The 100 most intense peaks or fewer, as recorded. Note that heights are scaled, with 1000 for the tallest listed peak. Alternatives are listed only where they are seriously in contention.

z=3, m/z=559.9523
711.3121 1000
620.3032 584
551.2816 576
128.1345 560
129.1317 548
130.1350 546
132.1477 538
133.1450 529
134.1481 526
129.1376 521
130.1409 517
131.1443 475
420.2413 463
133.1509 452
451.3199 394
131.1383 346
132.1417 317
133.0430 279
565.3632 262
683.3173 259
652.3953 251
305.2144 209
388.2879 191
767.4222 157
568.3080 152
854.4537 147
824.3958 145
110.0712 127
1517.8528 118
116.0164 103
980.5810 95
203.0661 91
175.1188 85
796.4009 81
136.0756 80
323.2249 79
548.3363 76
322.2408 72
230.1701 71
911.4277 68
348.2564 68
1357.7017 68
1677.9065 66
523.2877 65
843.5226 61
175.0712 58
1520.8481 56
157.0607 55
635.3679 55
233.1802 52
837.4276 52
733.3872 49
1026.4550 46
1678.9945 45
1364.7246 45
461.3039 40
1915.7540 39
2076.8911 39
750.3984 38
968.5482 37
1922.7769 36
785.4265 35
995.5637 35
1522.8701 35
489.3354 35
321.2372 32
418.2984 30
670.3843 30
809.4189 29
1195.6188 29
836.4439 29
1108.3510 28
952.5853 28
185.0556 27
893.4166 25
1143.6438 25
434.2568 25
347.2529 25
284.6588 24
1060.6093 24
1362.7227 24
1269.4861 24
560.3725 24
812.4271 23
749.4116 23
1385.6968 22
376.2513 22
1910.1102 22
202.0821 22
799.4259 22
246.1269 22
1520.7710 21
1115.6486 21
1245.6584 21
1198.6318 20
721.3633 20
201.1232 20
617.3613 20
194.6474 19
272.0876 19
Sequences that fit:
  [+304.2071]-DMC[+57.0215]LSDSNK[+304.2071] (0.99)
Modified residues: a TMTpro tag on the N-terminus, carbamidomethylation on C3 and a TMTpro tag on K9 | Formula: C56[13C]14H118N14[15N]4O24S2 | Monoisotopic mass: 1676.8359 Da | Cleavages seen: 8 of 8 | Species: Rattus norvegicus | Precursor neutral mass: 1676.835 Da
Ion assignments:
mz,ion
128.1345,reporter ion
129.1317,reporter ion
129.1376,reporter ion
130.1350,reporter ion
130.1409,reporter ion
131.1383,reporter ion
131.1443,reporter ion
132.1417,reporter ion
132.1477,reporter ion
133.0430,immonium C(cam)
133.1450,reporter ion
133.1509,reporter ion
134.1481,reporter ion
175.0712,internal-SD-CO
185.0556,internal-SD-H2O
201.1232,internal-LS
202.0821,internal-SN
203.0661,internal-SD
305.2144,cleaved tag
420.2413,b1
451.3199,y1
523.2877,a2
548.3363,y2-NH3
551.2816,b2
565.3632,y2
635.3679,y3-NH3
652.3953,y3
683.3173,a3
711.3121,b3
749.4116,y4-H2O
750.3984,y4-NH3
767.4222,y4
796.4009,a4
824.3958,b4
836.4439,y5-H2O
837.4276,y5-NH3
854.4537,y5
893.4166,b5-H2O
911.4277,b5
1026.4550,b6

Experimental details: Organism(s): Rattus norvegicus. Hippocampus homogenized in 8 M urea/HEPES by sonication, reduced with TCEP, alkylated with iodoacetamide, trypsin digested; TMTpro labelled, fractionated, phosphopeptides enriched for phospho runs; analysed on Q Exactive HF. Sample conditions: material: hippocampus; time: aged (70 weeks old at start); tmt mix: ethanol gavage and water gavage rats; fraction: 22. Cleaved with trypsin. The peptides were measured on Q Exactive HF.